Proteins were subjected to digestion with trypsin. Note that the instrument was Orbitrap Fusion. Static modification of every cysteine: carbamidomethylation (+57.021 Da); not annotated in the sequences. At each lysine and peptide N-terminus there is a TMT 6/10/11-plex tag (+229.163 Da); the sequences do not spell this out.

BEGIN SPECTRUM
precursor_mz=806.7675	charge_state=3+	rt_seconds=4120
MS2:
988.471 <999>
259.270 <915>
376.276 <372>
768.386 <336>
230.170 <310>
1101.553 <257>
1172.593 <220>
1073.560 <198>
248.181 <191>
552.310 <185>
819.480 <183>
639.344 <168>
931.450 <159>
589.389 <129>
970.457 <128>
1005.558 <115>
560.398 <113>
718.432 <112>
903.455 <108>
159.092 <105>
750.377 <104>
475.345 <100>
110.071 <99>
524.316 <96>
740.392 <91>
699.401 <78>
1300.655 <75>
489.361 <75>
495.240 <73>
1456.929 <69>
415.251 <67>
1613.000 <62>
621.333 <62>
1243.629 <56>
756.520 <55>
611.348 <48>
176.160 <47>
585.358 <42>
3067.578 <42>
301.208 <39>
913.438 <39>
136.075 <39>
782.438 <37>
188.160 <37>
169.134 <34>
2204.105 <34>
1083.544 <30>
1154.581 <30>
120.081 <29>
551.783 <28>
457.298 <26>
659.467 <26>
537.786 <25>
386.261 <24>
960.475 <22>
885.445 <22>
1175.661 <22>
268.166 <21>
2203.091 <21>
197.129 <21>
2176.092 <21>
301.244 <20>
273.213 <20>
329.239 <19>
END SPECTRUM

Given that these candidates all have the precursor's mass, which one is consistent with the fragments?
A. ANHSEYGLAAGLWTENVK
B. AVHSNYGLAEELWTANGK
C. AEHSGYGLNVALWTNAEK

Chosen: A (ANHSEYGLAAGLWTENVK).

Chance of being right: 0.99
Fragment annotation:
ion	m/z
imm(H)	110.07
imm(Y)	136.08
imm(W)	159.09
intact tag	230.17
a1	273.21
b1	301.21
y1	376.28
b2	415.25
y2	475.35
a3	524.32
b3	552.31
y3	589.39
a4	611.35
b4-H2O	621.33
b4	639.34
y4	718.43
a5	740.39
b5-H2O	750.38
b5	768.39
y5	819.48
a6	903.46
b6-H2O	913.44
b6	931.45
a7	960.48
b7-H2O	970.46
b7	988.47
y6	1005.56
a8	1073.56
b8-H2O	1083.54
b8	1101.55
b9-H2O	1154.58
b9	1172.59
y8	1175.66
b10	1243.63
b11	1300.66